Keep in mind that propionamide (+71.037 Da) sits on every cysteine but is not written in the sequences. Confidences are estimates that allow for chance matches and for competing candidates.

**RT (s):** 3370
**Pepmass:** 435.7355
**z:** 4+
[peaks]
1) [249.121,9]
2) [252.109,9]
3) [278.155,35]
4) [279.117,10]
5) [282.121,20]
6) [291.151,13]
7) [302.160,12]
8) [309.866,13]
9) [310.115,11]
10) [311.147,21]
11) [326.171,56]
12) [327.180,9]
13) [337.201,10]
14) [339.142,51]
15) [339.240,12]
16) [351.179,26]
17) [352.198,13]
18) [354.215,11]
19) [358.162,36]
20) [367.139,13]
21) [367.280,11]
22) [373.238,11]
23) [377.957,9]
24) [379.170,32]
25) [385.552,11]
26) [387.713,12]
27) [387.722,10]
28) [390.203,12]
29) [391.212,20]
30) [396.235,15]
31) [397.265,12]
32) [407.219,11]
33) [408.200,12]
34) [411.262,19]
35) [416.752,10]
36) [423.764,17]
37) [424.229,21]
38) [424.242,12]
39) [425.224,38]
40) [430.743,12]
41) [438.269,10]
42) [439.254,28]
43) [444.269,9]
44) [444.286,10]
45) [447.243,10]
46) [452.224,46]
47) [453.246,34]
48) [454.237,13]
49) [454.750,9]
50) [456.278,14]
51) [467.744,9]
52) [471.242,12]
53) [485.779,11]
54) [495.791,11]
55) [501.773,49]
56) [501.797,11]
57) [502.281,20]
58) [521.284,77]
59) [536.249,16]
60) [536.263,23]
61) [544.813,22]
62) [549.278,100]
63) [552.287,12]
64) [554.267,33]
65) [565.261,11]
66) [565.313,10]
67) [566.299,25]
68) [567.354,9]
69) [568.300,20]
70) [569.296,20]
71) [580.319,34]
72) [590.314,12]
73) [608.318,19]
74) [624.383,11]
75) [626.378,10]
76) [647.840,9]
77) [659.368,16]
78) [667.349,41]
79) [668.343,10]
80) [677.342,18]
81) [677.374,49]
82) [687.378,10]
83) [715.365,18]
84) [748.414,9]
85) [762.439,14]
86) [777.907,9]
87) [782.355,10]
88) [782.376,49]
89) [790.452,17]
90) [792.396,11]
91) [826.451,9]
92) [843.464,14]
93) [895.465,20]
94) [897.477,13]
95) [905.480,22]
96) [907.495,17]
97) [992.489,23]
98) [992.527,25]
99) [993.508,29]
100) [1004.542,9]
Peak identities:
- y6, 782.38
- y5, 667.35
- y3, 425.22
- y2, 278.16
- y4, 554.27
- y8, 992.53
- y4-H2O, 536.26
- y7, 895.47
- y3-NH3, 408.20
- y14-NH3²⁺, 777.91
- b8, 748.41
First choice: APSGHGLKPLDIEFMK (highly likely)
Molecular formula: C79H126N20O22S | Share of listed intensity explained: 15% | Backbone bonds with an ion: 7 of 15 | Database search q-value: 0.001 | Source protein: Septin-7 (SEPTIN7, Q16181) | Order taken from the database: A1-K8, M15-K16

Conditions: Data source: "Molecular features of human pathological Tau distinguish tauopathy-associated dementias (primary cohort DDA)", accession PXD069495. The sample analysed here came from Homo sapiens. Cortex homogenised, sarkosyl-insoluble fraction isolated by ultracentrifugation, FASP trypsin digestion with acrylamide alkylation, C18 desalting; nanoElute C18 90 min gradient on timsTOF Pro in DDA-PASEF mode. Recorded for this sample: material: cerebral cortex; clinical group: Alzheimer disease; extract: sarkosyl-insoluble fraction. The enzyme used for digestion was trypsin. For these measurements the instrument was timsTOF Pro.